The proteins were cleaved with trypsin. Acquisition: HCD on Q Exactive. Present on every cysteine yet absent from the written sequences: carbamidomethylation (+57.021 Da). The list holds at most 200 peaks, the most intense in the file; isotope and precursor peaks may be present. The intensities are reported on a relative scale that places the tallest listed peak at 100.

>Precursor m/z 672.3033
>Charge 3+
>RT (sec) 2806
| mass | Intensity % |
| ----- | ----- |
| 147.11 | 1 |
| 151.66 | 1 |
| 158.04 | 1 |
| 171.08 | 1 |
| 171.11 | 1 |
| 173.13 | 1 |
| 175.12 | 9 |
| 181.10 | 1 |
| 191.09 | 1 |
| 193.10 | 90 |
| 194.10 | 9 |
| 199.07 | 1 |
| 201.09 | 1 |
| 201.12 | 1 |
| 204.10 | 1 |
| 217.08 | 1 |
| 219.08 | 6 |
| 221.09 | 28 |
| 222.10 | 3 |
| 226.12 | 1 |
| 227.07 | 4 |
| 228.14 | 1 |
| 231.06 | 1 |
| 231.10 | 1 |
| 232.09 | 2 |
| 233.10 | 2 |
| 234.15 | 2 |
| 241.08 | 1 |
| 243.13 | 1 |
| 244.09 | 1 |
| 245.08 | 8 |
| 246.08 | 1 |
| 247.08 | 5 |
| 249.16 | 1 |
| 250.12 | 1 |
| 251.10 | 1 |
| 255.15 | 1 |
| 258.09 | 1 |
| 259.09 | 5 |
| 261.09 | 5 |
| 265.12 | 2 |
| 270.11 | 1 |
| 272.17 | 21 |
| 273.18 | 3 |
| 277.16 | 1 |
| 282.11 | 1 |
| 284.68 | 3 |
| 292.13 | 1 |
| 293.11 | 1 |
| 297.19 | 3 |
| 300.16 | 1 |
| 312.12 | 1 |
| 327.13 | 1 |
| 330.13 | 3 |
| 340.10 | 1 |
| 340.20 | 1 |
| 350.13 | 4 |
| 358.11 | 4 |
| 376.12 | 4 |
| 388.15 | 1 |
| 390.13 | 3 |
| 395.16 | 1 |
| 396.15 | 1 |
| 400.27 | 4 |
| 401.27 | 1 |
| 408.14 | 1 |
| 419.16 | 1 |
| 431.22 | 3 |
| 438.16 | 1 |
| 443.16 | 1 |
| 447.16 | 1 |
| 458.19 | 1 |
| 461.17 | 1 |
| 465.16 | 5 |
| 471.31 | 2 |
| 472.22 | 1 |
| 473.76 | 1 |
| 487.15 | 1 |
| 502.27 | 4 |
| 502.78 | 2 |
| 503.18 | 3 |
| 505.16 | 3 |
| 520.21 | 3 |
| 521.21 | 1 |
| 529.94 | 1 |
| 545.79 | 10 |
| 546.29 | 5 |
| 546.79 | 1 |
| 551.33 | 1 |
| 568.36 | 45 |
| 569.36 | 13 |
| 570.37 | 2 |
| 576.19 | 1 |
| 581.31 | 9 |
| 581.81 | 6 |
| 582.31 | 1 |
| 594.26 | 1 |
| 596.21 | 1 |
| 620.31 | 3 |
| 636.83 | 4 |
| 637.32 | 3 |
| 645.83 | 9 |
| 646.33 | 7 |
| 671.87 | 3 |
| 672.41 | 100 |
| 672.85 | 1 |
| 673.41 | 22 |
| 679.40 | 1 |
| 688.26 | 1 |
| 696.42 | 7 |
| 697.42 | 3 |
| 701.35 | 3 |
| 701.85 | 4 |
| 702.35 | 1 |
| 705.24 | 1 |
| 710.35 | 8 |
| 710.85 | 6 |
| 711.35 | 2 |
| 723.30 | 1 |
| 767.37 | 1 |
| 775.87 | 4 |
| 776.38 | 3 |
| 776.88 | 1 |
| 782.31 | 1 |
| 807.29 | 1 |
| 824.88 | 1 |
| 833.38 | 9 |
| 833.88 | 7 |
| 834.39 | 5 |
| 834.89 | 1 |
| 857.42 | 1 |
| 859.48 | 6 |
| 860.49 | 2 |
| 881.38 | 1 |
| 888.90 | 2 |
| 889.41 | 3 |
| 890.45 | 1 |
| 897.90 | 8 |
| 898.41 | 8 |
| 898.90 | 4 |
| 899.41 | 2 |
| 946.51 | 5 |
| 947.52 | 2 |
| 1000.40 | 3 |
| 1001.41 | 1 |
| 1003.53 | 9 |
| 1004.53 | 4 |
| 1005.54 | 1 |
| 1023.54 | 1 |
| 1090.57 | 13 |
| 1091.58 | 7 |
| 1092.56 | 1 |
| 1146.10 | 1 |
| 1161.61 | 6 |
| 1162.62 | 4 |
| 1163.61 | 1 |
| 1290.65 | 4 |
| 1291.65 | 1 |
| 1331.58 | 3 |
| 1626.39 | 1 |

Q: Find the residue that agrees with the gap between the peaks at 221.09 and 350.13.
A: For a gap of 129.04, the match is glutamate (E), with residue mass 129.04.

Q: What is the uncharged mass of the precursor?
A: Applying (m/z − 1.00728) × 3 yields 2013.888 Da.

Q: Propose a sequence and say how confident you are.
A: GYEDMEEASGSYQPAKPR
Probability: 0.99
Next best: n/a

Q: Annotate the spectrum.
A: y1 (175.12); a2 (193.10); a2 M+1 (194.10); internal-EA (201.09); internal-ED-CO (217.08); internal-DM-CO (219.08); b2 (221.09); b2 M+1 (222.10); internal-ED-H2O (227.07); internal-SGS (232.09); internal-ME-CO (233.10); internal-ED (245.08); internal-ED M+1 (246.08); internal-DM (247.08); internal-SY (251.10); y2-NH3 (255.15); internal-ME (261.09); internal-YE-CO (265.12); y2 (272.17); y2 M+1 (273.18); y5++ (284.68); internal-YQ (292.13); internal-YE (293.11); internal-PAK (297.19); internal-EEA-H2O (312.12); internal-EEA (330.13); y6-NH3++ (340.20); b3 (350.13); internal-EDM-H2O (358.11); internal-EDM (376.12); internal-MEE (390.13); internal-SGSY (395.16); y3 (400.27); internal-YED (408.14); b4-H2O (447.16); internal-MEEA (461.17); b4 (465.16); y4 (471.31); y8++ (473.76); y9++ (502.27); y9++ M+1 (502.78); internal-EDME (505.16); y10++ (545.79); y10++ M+1 (546.29); y10++ M+2 (546.79); y5-NH3 (551.33); y5 (568.36); y5 M+1 (569.36); y5 M+2 (570.37); y11++ (581.31); y11++ M+1 (581.81); y11++ M+2 (582.31); b5 (596.21); y12-H2O++ (636.83); y12-H2O++ M+1 (637.32); y12++ (645.83); y12++ M+1 (646.33); y6 (696.42); y6 M+1 (697.42); y13-H2O++ (701.35); y13-H2O++ M+1 (701.85); y13-H2O++ M+2 (702.35); y13++ (710.35); y13++ M+1 (710.85); y13++ M+2 (711.35); y14++ (775.87); y14++ M+1 (776.38); y14++ M+2 (776.88); y15-NH3++ (824.88); y15++ (833.38); y15++ M+1 (833.88); y15++ M+2 (834.39); y15++ M+3 (834.89); y7 (859.48); y7 M+1 (860.49); y16-H2O++ (888.90); y16-H2O++ M+1 (889.41); y16++ (897.90); y16++ M+1 (898.41); y16++ M+2 (898.90); y16++ M+3 (899.41); y8 (946.51); y8 M+1 (947.52); y9 (1003.53); y9 M+1 (1004.53); y9 M+2 (1005.54); y10 (1090.57); y10 M+1 (1091.58); y11 (1161.61); y11 M+1 (1162.62); y12 (1290.65); y12 M+1 (1291.65)

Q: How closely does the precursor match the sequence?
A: The theoretical value, m/z 672.2985, yields a relative error of +7.1 ppm.